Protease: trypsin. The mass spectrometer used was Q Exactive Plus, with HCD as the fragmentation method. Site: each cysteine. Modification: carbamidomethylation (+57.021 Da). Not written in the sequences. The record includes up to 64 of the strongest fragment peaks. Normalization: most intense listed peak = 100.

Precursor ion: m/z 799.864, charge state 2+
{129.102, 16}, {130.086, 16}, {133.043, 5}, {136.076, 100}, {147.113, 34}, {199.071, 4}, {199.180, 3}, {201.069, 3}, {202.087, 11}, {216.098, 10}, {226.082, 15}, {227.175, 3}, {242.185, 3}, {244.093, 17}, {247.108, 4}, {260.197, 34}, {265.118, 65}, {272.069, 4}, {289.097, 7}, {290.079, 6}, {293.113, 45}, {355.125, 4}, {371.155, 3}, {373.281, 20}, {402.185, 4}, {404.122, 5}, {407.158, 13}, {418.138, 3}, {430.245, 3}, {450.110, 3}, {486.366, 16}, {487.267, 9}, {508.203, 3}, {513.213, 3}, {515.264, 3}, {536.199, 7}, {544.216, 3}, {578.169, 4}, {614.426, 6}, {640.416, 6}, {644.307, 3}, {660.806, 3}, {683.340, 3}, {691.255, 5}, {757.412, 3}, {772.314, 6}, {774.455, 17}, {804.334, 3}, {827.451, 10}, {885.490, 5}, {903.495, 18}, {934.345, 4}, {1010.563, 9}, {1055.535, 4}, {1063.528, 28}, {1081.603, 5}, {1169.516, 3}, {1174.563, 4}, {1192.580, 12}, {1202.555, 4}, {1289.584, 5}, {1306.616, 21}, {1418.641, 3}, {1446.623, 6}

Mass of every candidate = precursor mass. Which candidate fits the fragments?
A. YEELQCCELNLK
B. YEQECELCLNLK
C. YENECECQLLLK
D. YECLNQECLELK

C, that is, YENECECQLLLK.

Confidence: 0.99
Ion assignments: 129.102 [y1-H2O], 130.086 [y1-NH3], 133.043 [imm C(cam)], 136.076 [imm Y], 147.113 [y1], 199.180 [int. LL-CO], 216.098 [int. EN-CO], 226.082 [int. EN-H2O], 227.175 [int. LL], 242.185 [y2-H2O], 244.093 [int. EN], 260.197 [y2], 265.118 [a2], 272.069 [int. EC-H2O], 289.097 [int. CQ], 290.079 [int. EC], 293.113 [b2], 373.281 [y3], 404.122 [int. NEC], 407.158 [b3], 418.138 [int. ECQ], 450.110 [int. CEC], 486.366 [y4], 508.203 [a4], 515.264 [int. CQLL], 536.199 [b4], 578.169 [int. CECQ], 614.426 [y5], 774.455 [y6], 885.490 [y7-H2O], 903.495 [y7], 1063.528 [y8], 1174.563 [y9-H2O], 1192.580 [y9], 1289.584 [y10-NH3], 1306.616 [y10], 1418.641 [y11-NH3]